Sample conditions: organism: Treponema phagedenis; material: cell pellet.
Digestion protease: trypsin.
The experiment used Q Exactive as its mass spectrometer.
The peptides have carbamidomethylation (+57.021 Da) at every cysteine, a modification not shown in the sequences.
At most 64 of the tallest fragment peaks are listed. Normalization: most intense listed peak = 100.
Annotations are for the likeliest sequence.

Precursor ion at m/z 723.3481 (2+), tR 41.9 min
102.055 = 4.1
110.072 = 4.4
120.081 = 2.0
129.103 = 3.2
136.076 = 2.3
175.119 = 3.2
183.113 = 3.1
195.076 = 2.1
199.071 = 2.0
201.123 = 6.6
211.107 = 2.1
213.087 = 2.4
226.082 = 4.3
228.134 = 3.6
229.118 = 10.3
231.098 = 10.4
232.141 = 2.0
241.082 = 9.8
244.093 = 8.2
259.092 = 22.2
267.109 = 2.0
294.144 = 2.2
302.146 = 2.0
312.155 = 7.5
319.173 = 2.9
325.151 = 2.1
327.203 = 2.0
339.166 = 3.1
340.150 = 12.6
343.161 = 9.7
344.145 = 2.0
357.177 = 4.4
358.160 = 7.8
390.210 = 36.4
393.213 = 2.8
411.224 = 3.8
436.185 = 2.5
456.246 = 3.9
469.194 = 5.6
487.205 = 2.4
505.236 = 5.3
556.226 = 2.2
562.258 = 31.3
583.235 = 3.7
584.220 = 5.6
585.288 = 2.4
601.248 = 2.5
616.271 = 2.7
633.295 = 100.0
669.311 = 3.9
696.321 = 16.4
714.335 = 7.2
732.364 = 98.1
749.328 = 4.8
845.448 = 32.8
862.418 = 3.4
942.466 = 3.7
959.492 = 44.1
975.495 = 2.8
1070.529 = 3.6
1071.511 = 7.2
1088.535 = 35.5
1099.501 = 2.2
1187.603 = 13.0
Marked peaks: y1 +R (175.119), y2 +G (232.141), y3 +S (319.173), y4 +A (390.210), y5 +D (505.236), y6 +G (562.258), y7 +A (633.295), y8 +V (732.364), y9 +L (845.448), y10 +N (959.492), y11 +E (1088.535), y12 +V (1187.603), b2 +EE (259.092), b3 +V (358.160), b4 +E (487.205), b5 +N (601.248), b6 +L (714.335), y3-17 (302.146), y7-17 (616.271), y10-17 (942.466), y11-18 (1070.529), y11-17 (1071.511), b2-18 (241.082), b3-18 (340.150), b4-18 (469.194), b5-18 (583.235), b5-17 (584.220), b6-18 (696.321), a1 (102.055), a2 (231.098), internal EN-18 (226.082), internal NL (228.134), internal EN (244.093), internal NLV (327.203), internal ENL-18 (339.166), internal ENL (357.177), internal VENL (456.246)
Proposed peptides: {"EEVENLVAGDASGR": 0.99}
Modifications: none
Formula: C58H96N18O25
Calculated mass: 1444.6794 Da
Mass error: +1.6 ppm
Intensity explained: 85%
Bond coverage: 12 of 13
Protein match: Kinase, PfkB family (FUT82_03075, A0A0B7GU92)
Order not fixed by the main ion series: none
Looks chimeric with: EVNQLIEEETNK (2+), giving b2 (229.118), b3 (343.161), y6 (749.328), y7 (862.418), y8 (975.495)